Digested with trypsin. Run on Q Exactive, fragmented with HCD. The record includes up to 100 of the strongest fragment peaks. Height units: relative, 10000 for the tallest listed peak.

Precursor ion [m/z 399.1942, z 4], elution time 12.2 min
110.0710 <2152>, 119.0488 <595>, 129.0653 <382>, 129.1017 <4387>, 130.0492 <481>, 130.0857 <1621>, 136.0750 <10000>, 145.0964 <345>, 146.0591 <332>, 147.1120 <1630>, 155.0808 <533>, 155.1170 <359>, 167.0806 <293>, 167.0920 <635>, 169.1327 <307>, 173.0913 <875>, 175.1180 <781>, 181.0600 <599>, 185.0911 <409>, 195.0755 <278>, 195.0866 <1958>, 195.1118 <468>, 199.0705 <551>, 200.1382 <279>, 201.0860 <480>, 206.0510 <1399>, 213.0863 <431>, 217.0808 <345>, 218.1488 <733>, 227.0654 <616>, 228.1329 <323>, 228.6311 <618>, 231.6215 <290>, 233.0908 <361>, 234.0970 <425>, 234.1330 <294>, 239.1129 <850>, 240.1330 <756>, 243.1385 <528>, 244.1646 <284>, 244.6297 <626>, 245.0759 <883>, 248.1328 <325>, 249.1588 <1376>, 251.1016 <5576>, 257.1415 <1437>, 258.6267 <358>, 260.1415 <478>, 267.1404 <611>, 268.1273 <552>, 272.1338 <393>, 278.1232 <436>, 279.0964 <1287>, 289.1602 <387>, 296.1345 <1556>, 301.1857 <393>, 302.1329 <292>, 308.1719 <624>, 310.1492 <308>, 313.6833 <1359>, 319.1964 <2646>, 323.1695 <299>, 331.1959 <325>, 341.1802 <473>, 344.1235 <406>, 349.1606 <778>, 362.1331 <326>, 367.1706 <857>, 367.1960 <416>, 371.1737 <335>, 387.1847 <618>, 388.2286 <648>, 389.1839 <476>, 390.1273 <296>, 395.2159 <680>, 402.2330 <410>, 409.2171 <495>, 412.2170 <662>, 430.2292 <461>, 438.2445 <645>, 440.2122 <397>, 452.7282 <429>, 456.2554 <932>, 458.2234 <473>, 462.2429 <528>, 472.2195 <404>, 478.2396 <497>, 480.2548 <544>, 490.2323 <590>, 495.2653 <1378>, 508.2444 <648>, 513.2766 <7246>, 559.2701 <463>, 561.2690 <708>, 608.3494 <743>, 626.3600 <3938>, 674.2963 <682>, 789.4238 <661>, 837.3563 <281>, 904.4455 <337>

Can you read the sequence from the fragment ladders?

The precursor ion (m/z 399.1942, charge 4+) has a neutral mass of 1592.748 Da.

We read the y series from the C-terminus, starting from water plus a proton (19.018):
y1 147.1120: +128.0942 = K
y2 218.1488: +71.0368 = A
y3 319.1964: +101.0476 = T
y4 456.2554: +137.0590 = H
y5 513.2766: +57.0212 = G
y6 626.3600: +113.0834 = L/I
y7 789.4238: +163.0638 = Y
y8 904.4455: +115.0217 = maybe D
Going from the last y ion to the whole peptide (MH+): 689.31 = a gap, not read here

b series from the N-terminal end, starting value H+ (1.007):
b2 260.1415: +259.1342 = tentatively K + M, order unknown
b3 389.1839: +129.0424 = E
b4 490.2323: +101.0484 = T
b5 561.2690: +71.0367 = A

Across the two ladders, b 561.2690 to the complement of y 904.4455: 129.05 = E

Result: [259.1342]ETAE[115.0217]YLGHTAK, incomplete where a mass is shown. Leu and Ile weigh the same, so both are written L.

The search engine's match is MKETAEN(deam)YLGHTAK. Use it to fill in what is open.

MK weighs 259.135, for the gap of 259.1342.
N(deam) weighs 115.027, for the gap of 115.0217.
The whole peptide comes to 1592.750 Da, against 1592.748 measured.

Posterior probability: 0.99
Peak identities: H immonium 110.0710 | y1-H2O 129.1017 | y1-NH3 130.0857 | Y immonium 136.0750 | internal-TA-CO 145.0964 | y1 147.1120 | internal-TA-H2O 155.0808 | internal-GH-CO 167.0920 | internal-TA 173.0913 | internal-GH 195.0866 | y2-H2O 200.1382 | internal-AE 201.0860 | internal-EN(deam)-CO 217.0808 | y2 218.1488 | internal-EN(deam)-H2O 227.0654 | y4++ 228.6311 | internal-HT 239.1129 | internal-EN(deam) 245.0759 | internal-N(deam)Y-CO 251.1016 | y5++ 257.1415 | b2 260.1415 | b5-H2O++ 272.1338 | internal-GHT-H2O 278.1232 | internal-N(deam)Y 279.0964 | internal-GHT 296.1345 | y3-H2O 301.1857 | internal-ETA 302.1329 | internal-LGH 308.1719 | internal-HTA 310.1492 | y6++ 313.6833 | y3 319.1964 | internal-GHTA 367.1706 | b3-H2O 371.1737 | b3 389.1839 | y7++ 395.2159 | internal-LGHT 409.2171 | internal-KETA 430.2292 | y4-H2O 438.2445 | y8++ 452.7282 | y4 456.2554 | b4-H2O 472.2195 | b4 490.2323 | y5-H2O 495.2653 | y9-H2O++ 508.2444 | y5 513.2766 | b5 561.2690 | y6-H2O 608.3494 | y6 626.3600 | y7 789.4238 | y8 904.4455